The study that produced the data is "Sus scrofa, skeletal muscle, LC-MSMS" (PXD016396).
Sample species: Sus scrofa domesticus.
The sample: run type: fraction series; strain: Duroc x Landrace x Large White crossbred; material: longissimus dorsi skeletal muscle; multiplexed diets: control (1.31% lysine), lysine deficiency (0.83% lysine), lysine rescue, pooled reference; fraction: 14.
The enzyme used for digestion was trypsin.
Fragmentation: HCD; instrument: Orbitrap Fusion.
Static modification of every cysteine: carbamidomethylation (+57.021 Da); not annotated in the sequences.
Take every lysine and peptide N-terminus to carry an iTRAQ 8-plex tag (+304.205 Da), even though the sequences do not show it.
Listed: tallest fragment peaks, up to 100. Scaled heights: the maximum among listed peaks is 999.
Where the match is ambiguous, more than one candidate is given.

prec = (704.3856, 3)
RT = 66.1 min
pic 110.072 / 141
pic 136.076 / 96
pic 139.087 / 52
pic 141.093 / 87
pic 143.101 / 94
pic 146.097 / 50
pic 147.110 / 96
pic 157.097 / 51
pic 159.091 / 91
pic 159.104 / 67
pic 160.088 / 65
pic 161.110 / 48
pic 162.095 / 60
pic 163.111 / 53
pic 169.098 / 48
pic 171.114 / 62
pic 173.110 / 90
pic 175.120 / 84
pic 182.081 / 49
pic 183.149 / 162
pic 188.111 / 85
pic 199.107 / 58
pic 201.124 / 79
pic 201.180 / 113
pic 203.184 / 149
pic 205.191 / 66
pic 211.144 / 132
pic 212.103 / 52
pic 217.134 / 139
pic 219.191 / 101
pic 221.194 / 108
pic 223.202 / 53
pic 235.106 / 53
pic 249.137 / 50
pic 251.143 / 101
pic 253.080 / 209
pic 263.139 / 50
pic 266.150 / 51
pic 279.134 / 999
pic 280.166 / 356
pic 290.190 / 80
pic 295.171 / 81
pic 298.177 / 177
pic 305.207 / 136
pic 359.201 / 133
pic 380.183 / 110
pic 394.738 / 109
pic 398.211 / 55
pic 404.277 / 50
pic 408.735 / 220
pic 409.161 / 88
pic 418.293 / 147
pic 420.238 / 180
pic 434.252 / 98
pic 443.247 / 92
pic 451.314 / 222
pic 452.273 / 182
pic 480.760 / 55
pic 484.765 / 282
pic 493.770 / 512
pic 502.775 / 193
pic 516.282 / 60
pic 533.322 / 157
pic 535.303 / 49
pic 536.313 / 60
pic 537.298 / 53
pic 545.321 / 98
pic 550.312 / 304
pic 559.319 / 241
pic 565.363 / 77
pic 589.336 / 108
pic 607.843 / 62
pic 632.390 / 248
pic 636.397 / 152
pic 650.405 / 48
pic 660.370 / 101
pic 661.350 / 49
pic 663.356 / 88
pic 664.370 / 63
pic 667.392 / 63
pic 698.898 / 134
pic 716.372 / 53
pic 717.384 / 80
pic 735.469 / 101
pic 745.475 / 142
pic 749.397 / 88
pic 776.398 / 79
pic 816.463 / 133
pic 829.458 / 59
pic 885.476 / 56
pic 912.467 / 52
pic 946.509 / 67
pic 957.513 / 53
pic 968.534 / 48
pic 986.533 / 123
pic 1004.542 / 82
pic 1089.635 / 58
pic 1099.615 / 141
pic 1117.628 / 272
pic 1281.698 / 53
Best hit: FHAGVSTLPLSFAVTPY - 0.99
Formula: C94[13C]7H151N22[15N]O26
Matched intensity: 52%
Cleavages seen: 11 of 16
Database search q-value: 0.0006
Measured neutral mass: 2110.135 Da
Specificity: one end was not made by the enzyme
Order not fixed by the main ion series: S6-T7, L10-V14
Assignments:
110.072	immonium H
136.076	immonium Y
157.097	internal GV
171.114	internal AV
182.081	y1
183.149	internal LP-CO
199.107	internal TP
201.124	internal LS
211.144	internal LP
235.106	internal SF
279.134	y2
280.166	internal PLS-H2O
295.171	b2++
298.177	internal PLS
359.201	b4++
380.183	y3
408.735	b5++
443.247	b6-H2O++
452.273	b1
493.770	b7-H2O++
502.775	b7++
516.282	internal PLSFA
550.312	b8-H2O++
559.319	b8++
589.336	b2
607.843	b9++
632.390	a3
660.370	b3
698.898	b11-H2O++
717.384	b4
816.463	b5
885.476	b6-H2O
986.533	b7-H2O
1004.542	b7
1089.635	a8
1099.615	b8-H2O
1117.628	b8